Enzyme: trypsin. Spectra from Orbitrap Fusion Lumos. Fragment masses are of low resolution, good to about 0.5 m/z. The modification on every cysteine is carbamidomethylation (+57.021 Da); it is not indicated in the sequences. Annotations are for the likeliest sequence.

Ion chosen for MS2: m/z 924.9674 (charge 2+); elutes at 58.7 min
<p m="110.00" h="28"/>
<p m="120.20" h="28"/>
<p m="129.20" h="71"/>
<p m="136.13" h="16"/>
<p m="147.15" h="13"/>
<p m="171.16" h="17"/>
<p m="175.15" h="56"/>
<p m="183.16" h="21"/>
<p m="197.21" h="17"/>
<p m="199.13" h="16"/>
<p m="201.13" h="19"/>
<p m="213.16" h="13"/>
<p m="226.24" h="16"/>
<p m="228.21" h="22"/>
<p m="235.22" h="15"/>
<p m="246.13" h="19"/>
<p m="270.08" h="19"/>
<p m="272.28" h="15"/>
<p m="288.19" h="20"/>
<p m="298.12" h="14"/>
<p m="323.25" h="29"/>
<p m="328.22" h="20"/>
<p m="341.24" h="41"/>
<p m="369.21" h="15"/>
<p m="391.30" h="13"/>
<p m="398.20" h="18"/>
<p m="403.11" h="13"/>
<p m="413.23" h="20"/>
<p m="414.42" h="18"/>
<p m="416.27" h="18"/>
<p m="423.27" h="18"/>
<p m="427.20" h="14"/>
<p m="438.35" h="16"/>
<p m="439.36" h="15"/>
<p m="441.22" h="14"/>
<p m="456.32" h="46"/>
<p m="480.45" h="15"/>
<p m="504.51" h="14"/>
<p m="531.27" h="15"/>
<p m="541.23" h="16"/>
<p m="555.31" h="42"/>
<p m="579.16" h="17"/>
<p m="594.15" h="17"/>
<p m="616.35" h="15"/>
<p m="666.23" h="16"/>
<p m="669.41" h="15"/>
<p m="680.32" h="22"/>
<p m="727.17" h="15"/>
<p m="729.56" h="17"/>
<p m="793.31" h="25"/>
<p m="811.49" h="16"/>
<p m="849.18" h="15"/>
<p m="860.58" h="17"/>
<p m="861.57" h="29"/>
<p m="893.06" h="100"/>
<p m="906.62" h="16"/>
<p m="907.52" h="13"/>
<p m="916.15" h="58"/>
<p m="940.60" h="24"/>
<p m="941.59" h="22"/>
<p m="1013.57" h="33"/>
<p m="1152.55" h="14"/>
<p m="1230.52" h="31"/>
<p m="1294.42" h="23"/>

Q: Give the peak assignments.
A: 916.15 = parent-H2O++, 175.15 = y1, 456.32 = b4, 555.31 = b5, 341.24 = b3, 323.25 = b3-H2O, 793.31 = y7, 680.32 = y6, 228.21 = b2, 246.13 = y2, 811.49 = b8-H2O or y16++, 906.62 = y8, 438.35 = b4-H2O, 1152.55 = b12-NH3

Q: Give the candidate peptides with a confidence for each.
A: KVLDVGCGGGILAESM(+15.99)AR, 0.99

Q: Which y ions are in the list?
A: y1, y2, y6, y7 and y8.

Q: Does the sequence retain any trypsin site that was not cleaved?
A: After K1; 1 in total.

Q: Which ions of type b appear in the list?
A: b2, b3, b4 and b5.